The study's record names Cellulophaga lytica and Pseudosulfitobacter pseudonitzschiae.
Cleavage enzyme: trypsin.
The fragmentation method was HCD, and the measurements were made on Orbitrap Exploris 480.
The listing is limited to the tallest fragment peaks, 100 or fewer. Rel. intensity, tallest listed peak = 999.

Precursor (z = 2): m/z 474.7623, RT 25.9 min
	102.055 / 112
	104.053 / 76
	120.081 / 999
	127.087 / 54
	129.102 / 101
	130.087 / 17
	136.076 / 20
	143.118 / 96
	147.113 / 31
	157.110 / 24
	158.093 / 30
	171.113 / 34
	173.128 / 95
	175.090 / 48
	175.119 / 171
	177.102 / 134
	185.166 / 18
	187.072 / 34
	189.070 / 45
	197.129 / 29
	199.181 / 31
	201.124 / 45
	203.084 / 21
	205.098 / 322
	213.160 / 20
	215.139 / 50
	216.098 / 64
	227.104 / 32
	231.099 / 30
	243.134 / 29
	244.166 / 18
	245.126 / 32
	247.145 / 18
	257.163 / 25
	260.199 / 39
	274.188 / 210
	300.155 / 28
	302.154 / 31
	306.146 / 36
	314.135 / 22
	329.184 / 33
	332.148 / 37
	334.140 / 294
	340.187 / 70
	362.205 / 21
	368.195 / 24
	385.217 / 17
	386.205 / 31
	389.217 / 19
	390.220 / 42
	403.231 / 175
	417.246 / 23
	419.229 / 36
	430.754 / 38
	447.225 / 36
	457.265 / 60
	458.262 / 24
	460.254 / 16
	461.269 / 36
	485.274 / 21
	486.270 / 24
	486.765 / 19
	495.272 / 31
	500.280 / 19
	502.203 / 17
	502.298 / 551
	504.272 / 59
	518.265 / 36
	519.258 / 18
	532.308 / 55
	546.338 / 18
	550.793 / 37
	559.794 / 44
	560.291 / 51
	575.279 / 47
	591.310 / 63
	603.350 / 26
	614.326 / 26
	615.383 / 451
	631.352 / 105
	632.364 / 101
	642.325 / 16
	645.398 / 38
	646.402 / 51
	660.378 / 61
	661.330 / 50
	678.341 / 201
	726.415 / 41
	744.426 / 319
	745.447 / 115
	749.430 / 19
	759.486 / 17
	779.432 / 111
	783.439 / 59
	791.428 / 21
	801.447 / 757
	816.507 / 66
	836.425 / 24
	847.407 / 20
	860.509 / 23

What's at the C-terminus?
Arginine [R].

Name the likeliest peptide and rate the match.
#1 FGEIVEVR: 99%

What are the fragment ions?
immonium E 102.055
immonium F 120.081
y1-H2O 157.110
y1-NH3 158.093
y1 175.119
a2 177.102
internal IV-CO 185.166
internal GE 187.072
b2 205.098
internal IV 213.160
internal EI-CO 215.139
internal EI 243.134
y2-NH3 257.163
y2 274.188
internal GEI 300.155
a3 306.146
b3 334.140
y3-H2O 385.217
y3-NH3 386.205
y3 403.231
a4 419.229
b4 447.225
y4-NH3 485.274
y4 502.298
y5 615.383
y6-H2O 726.415
y6 744.426
y7-H2O 783.439
y7 801.447

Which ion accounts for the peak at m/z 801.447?
The peak at m/z 801.447 is assigned to y7, which represents the last 7 residues (GEIVEVR), charge 1+.